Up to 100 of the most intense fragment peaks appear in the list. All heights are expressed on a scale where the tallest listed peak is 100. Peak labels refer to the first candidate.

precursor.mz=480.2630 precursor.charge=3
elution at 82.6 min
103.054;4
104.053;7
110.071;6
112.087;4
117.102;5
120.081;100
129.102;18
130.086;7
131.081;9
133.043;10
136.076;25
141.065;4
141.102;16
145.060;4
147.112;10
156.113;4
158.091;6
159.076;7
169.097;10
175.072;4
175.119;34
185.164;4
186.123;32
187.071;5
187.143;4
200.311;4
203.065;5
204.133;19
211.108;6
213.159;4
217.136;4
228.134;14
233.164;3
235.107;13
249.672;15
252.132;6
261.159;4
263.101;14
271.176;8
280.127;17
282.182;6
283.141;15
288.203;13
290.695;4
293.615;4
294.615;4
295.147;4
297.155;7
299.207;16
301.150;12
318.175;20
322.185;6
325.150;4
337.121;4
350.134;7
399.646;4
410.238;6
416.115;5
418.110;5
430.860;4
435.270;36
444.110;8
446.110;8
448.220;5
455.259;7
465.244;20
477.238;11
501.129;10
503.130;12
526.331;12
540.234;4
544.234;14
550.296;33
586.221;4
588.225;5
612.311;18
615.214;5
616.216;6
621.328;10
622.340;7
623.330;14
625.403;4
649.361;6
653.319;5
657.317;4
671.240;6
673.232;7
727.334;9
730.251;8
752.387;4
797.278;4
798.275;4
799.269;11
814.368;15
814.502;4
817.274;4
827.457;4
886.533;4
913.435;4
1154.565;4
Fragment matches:
  147.112 y1
  204.133 y2
  318.175 y3
  465.244 y4
  612.311 y5
  727.334 y6
  814.368 y7
  913.435 y8
  228.134 b2
  526.331 b4
  625.403 b5
  827.457 b7
  129.102 y1-H2O
  130.086 y1-NH3
  186.123 y2-H2O
  301.150 y3-NH3
  448.220 y4-NH3
  211.108 b2-NH3
  350.134 internal SDF
  120.081 immonium F
Top hit: VQK(+57.02)LVSDFFNGK, 75%; anything else, 25%
Observed mass: 1437.767 Da

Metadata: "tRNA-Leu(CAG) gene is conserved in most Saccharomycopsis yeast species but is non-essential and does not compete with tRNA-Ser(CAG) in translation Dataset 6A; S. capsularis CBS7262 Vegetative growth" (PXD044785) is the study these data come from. Derived from Saccharomycopsis capsularis. Experimental condition: strain: CBS7262; material: cells; time: vegetative growth, 3 days; medium: YPD agar. For digestion, trypsin was used. The instrument in this experiment was Q Exactive; ions were fragmented by HCD.